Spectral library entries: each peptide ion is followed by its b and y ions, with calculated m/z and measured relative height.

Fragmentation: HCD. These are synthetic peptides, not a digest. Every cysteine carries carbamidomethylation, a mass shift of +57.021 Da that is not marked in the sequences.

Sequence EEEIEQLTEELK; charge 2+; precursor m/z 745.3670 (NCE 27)
* 989.515;100 y8
* 619.330;47 y5
* 860.472;46 y7
* 732.414;41 y6
* 388.135;38 b3
* 1102.599;32 y9
* 259.092;26 b2
* 1231.642;24 y10
* 518.282;17 y4
* 260.197;12 y2
* 147.113;10 y1
* 389.239;10 y3
* 501.219;8 b4
* 630.262;5 b5
* 551.803;4 y9²⁺
* 758.320;4 b6
* 871.404;3 b7
* 616.324;2 y10²⁺
* 495.261;2 y8²⁺
* 1230.537;2 b10
* 430.740;1 y7²⁺
* 1343.621;1 b11
* 1101.495;1 b9
* 680.846;1 y11²⁺
* 1360.684;1 y11
* 366.711;1 y6²⁺

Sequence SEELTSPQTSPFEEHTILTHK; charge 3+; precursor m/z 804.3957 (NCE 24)
* 882.949;100 y15²⁺
* 926.465;53 y16²⁺
* 976.989;52 y17²⁺
* 346.124;34 b3
* 217.082;19 b2
* 1033.531;15 y18²⁺
* 459.209;13 b4
* 1098.053;10 y19²⁺
* 560.256;8 b5
* 676.354;6 y11²⁺
* 1351.700;6 y11
* 770.394;6 y13²⁺
* 719.870;5 y12²⁺
* 647.288;5 b6
* 385.219;4 y3
* 284.172;3 y2
* 498.303;3 y4
* 978.537;2 y8
* 611.388;2 y5
* 1539.780;2 y13
* 849.494;2 y7
* 1438.733;1 y12
* 1107.579;1 y9
* 834.423;1 y14²⁺
* 147.113;1 y1
* 1060.479;1 b10

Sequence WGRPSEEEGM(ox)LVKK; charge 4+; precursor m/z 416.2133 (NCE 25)
* 492.589;100 y13³⁺
* 487.360;24 y4
* 147.113;24 y1
* 374.276;16 y3
* 275.208;14 y2
* 346.212;12 y6²⁺
* 691.417;9 y6
* 514.725;8 b9²⁺
* 842.379;7 b7
* 475.255;6 y8²⁺
* 317.701;5 y5²⁺
* 410.733;4 y7²⁺
* 820.460;4 y7
* 389.197;4 y10³⁺
* 631.818;3 y11²⁺
* 497.262;3 b4
* 400.209;3 b3
* 634.396;3 y5
* 244.184;3 y4²⁺
* 473.582;2 y12³⁺
* 421.693;2 b7²⁺
* 713.337;2 b6
* 421.548;2 y11³⁺
* 584.294;1 b5
* 317.172;1 y8³⁺

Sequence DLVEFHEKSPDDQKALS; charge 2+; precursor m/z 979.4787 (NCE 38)
* 229.118;100 b2
* 328.187;40 b3
* 110.071;29 immonium H
* 457.229;25 b4
* 870.399;24 b7
* 870.415;24 b15²⁺
* 741.357;19 b6
* 418.266;11 y4
* 604.298;7 b5
* 998.494;7 b8
* 1085.526;5 b9
* 706.820;4 b12²⁺
* 649.307;4 b11²⁺
* 873.431;3 y8
* 219.134;2 y2
* 546.325;2 y5
* 1088.558;2 y10
* 770.849;2 b13²⁺
* 1297.606;2 b11
* 1412.633;1 b12
* 1217.601;1 y11
* 1354.660;1 y12
* 926.957;1 b16²⁺
* 661.352;1 y6

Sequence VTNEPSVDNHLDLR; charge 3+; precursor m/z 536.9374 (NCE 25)
* 583.302;100 y10²⁺
* 704.844;47 y12²⁺
* 755.368;29 y13²⁺
* 288.203;22 y2
* 201.123;15 b2
* 1165.596;9 y10
* 647.823;8 y11²⁺
* 444.209;7 b4
* 534.775;4 y9²⁺
* 882.443;4 y7
* 767.416;3 y6
* 384.212;2 y6²⁺
* 315.166;2 b3
* 491.259;2 y8²⁺
* 403.230;2 y3
* 516.314;2 y4
* 1068.543;2 y9
* 175.119;1 y1
* 981.511;1 y8
* 441.725;1 y7²⁺
* 661.305;1 b12²⁺

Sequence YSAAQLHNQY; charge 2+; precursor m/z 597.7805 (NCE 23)
* 944.458;100 y8
* 507.244;66 b9²⁺
* 251.103;64 b2
* 873.421;59 y7
* 1031.490;48 y9
* 802.384;42 y6
* 674.326;41 y5
* 561.242;34 y4
* 1013.480;21 b9
* 393.177;20 b4
* 182.081;19 y1
* 322.140;19 b3
* 472.733;18 y8²⁺
* 516.249;13 y9²⁺
* 771.378;13 b7
* 521.235;12 b5
* 885.421;10 b8
* 424.183;10 y3
* 634.320;8 b6
* 443.214;6 b8²⁺
* 310.140;5 y2
* 437.214;3 y7²⁺
* 401.696;2 y6²⁺